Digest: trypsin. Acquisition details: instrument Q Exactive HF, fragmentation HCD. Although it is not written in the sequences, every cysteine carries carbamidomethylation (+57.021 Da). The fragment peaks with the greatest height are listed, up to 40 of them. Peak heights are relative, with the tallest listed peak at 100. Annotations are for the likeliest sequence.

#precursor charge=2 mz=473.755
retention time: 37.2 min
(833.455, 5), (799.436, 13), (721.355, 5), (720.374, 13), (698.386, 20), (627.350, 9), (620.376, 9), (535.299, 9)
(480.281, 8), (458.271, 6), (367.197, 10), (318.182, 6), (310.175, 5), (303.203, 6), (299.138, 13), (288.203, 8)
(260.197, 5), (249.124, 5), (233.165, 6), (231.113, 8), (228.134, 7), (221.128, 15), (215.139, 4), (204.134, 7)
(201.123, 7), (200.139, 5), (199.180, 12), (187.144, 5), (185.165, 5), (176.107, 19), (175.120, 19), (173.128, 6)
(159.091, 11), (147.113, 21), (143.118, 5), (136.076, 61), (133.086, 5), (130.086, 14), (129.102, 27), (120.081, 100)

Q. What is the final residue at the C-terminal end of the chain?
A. Lysine (K)

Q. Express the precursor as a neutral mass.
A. Evaluating 2 × (m/z − 1.00728) gives 945.495 Da.

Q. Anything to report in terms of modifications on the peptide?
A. None.

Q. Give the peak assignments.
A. y1 147.113, y2 310.175, y3 367.197, y4 480.281, y5 627.350, y6 698.386, y7 799.436, b2 249.124, y1-18 129.102, y1-17 130.086, b2-18 231.113, a2 221.128, internal-FLG 318.182, imm F 120.081, imm Y 136.076

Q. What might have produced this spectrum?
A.
1. FTAFLGYK (prob. 99%)

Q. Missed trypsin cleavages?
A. None were missed.

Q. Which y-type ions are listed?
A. y1, y2, y3, y4, y5, y6 and y7.